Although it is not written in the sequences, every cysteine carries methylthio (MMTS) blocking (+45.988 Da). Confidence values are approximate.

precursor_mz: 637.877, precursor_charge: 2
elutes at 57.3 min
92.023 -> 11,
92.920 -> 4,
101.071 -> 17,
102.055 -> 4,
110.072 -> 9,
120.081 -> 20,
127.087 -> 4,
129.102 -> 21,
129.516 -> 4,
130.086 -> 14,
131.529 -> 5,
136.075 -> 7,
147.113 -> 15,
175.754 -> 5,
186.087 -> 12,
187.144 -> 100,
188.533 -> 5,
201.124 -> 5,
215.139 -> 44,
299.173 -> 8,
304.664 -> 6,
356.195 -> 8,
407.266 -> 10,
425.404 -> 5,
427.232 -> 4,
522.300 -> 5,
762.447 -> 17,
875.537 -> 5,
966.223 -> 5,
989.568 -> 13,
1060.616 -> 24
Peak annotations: 101.071 = Q immonium, 120.081 = F immonium, 129.102 = y1-H2O, 130.086 = y1-NH3, 147.113 = y1, 186.087 = int AN, 187.144 = a2, 215.139 = b2, 299.173 = int LAN, 356.195 = int NIQ, 407.266 = y3, 427.232 = int ANIQ, 522.300 = y9-NH3 2+, 762.447 = y6, 875.537 = y7, 989.568 = y8, 1060.616 = y9
Sequence: TLANIQNIFIK
Estimated probability: 99%
Chemical formula: C59H99N15O16; Intensity explained: 81%; Cleavages seen: 6 of 10; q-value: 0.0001; Protein match: Basement membrane-specific heparan sulfate proteoglycan core protein (LOC103509453, A0A3Q0ITJ2); Position in protein: 814-824; Organism: Diaphorina citri; Residues whose order the peaks leave open: T1-L2, Q6-I8, F9-I10

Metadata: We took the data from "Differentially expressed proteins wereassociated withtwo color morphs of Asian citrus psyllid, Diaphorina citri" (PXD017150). Material from Diaphorina citri was analysed. Proteins were proteolysed with trypsin. Data acquired on Q Exactive.